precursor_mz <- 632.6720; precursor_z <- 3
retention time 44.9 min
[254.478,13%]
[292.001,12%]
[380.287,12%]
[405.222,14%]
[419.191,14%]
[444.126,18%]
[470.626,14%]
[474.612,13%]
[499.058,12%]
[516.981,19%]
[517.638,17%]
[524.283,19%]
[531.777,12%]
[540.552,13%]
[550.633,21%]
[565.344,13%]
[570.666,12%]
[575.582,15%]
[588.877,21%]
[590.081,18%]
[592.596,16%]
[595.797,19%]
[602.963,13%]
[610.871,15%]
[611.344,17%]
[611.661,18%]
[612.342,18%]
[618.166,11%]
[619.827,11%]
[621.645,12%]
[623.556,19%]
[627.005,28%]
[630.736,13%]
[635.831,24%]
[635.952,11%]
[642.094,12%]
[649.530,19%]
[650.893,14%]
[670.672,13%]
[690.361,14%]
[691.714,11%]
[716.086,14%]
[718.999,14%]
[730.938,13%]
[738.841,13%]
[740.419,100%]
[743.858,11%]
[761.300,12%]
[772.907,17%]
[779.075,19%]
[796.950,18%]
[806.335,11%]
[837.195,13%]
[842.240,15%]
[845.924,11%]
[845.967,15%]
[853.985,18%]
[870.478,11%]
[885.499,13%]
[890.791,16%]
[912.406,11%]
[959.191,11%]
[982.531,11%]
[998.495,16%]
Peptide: [+42.0106]-M[+15.9949]NIFDRKINFDALLK - probable
Modifications: acetylation on the N-terminus and oxidation on M1
Chemical formula: C86H138N22O24S
Backbone bonds with an ion: 4 of 14
From protein: Bax inhibitor 1 (Tmbim6, Q9D2C7)
Stretches of unproven order: F4-N9, F10-K15
Labelled peaks: [(595.797, "b9++"), (611.344, "precursor-CH4SO+++"), (627.005, "precursor-NH3+++"), (740.419, "y12++"), (796.950, "y13++"), (853.985, "y14++")]

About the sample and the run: Organism(s): Mus musculus. The sample: material: liver; extract: endogenous peptide extract. Prep note: protease digestion skipped. Instrument: timsTOF HT.